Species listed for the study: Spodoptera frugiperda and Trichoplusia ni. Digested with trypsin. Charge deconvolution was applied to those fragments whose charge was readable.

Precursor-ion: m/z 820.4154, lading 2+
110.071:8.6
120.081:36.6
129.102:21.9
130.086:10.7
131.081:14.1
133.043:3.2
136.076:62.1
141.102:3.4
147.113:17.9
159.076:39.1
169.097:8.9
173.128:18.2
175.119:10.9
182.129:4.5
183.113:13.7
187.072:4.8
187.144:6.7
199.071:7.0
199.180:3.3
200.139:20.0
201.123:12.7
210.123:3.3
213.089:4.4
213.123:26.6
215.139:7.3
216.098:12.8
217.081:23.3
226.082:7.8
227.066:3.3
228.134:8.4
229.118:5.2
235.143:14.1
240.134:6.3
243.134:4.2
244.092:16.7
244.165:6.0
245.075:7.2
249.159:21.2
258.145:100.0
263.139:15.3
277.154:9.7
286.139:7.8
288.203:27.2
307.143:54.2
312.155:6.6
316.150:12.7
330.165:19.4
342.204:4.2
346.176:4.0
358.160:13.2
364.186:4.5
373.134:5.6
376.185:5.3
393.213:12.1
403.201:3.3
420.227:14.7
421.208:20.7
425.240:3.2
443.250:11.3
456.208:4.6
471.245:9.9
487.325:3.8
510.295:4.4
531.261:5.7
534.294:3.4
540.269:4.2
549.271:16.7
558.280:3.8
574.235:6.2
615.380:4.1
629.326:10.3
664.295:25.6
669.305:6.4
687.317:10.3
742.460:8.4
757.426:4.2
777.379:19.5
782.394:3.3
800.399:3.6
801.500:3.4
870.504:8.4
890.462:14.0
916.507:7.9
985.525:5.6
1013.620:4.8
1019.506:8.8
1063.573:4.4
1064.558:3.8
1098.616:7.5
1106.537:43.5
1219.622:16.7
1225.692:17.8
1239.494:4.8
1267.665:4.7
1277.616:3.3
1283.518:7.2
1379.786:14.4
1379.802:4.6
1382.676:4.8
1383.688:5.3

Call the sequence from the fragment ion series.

Charge 2+ and m/z 820.4154 put the neutral mass of the precursor at 1638.816 Da.

y series, reading in from the C-terminus, initial value water plus a proton (19.018):
y1 147.113: +128.095 = K
y2 307.143: +160.030 = C(+57.02)
y3 420.227: +113.084 = L/I
y4 549.271: +129.044 = E
y5 664.295: +115.024 = D
y6 777.379: +113.084 = L/I
y7 890.462: +113.083 = L/I
y8 1019.506: +129.044 = E
y9 1106.537: +87.031 = S
y10 1219.622: +113.085 = L/I
y11 1382.676: +163.054 = Y
From the last y ion up to MH+: 257.15 = a gap that may be E + K, or R + T (this step gives no order)

b series (read from the N-terminus; start 1.007, a proton):
b2 159.076: +158.069 = a gap that may be A + S, or G + T (this step gives no order)
b3 258.145: +99.069 = V
b4 421.208: +163.063 = Y
b5 534.294: +113.086 = L/I

Together the steps give [158.069 Da]VYLSELLDELC(cam)K, with each open stretch written as its mass. I and L are not distinguished.

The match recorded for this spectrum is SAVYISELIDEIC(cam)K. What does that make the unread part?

The gap of 158.069 is SA, calculated 158.069.
The peptide's calculated mass is 1638.817 Da.

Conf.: 99%
Marked peaks: 147.11 y_1; 307.14 y_2; 420.23 y_3; 549.27 y_4; 664.30 y_5; 777.38 y_6; 890.46 y_7; 1019.51 y_8; 1106.54 y_9; 1219.62 y_10; 1382.68 y_11; 159.08 b_2; 258.15 b_3; 421.21 b_4; 534.29 b_5; 129.10 y_1-18; 130.09 y_1-17; 531.26 y_4-18; 240.13 b_3-18; 403.20 b_4-18; 131.08 a_2; 393.21 a_4; 173.13 internal IS-28; 183.11 internal IS-18; 199.07 internal SE-18; 201.12 internal IS; 215.14 internal EL-28; 217.08 internal SE; 227.07 internal DE-18; 229.12 internal ID; 235.14 internal VY-28; 243.13 internal EL; 245.08 internal DE; 249.16 internal YI-28; 263.14 internal VY; 277.15 internal YI; 312.16 internal ISE-18; 330.17 internal ISE; 342.20 internal LID; 346.18 internal YIS-18; 358.16 internal IDE; 364.19 internal YIS; 443.25 internal ISEL; 471.25 internal ELID; 133.04 Imm-C(cam); 136.08 Imm-Y; 1383.69 y_11 isotope